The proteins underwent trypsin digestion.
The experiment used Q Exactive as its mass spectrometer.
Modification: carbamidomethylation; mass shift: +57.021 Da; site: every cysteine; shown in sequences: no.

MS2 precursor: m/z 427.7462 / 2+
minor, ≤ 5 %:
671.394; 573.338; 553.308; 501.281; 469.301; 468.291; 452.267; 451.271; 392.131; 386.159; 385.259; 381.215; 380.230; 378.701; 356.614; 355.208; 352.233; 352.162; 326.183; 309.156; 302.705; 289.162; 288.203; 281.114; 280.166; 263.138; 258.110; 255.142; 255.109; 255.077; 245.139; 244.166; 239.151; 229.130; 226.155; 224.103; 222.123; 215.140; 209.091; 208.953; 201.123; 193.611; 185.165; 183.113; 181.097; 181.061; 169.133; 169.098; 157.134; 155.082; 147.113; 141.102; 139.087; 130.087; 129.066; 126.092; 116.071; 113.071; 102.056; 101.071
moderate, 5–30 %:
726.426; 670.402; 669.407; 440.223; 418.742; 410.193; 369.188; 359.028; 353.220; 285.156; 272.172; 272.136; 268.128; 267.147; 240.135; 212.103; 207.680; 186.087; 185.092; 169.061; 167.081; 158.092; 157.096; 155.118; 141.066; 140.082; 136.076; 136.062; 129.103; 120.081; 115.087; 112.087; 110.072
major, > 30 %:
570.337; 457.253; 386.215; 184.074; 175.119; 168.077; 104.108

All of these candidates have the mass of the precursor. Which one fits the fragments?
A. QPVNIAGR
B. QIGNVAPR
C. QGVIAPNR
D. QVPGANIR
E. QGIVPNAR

(C)
Counting the matched b and y ions gives 2 for A, 3 for B, 10 for C, 3 for D and 6 for E.

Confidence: very strong
Fragment assignments:
* 101.071 = a1
* 112.087 = imm(R-NH3)
* 129.103 = internal-GV-CO
* 141.102 = internal-AP-CO
* 157.096 = internal-GV
* 158.092 = a2
* 168.077 = b2-H2O
* 169.061 = b2-NH3
* 169.098 = internal-AP
* 175.119 = y1
* 186.087 = b2
* 212.103 = internal-PN
* 229.130 = y4++
* 267.147 = b3-H2O
* 268.128 = b3-NH3
* 272.136 = y2-NH3
* 285.156 = b3
* 289.162 = y2
* 369.188 = y3-NH3
* 380.230 = b4-H2O
* 381.215 = b4-NH3
* 386.215 = y3
* 418.742 = precursor-H2O++
* 440.223 = y4-NH3
* 451.271 = b5-H2O
* 457.253 = y4
* 553.308 = y5-NH3
* 570.337 = y5
* 669.407 = y6
* 726.426 = y7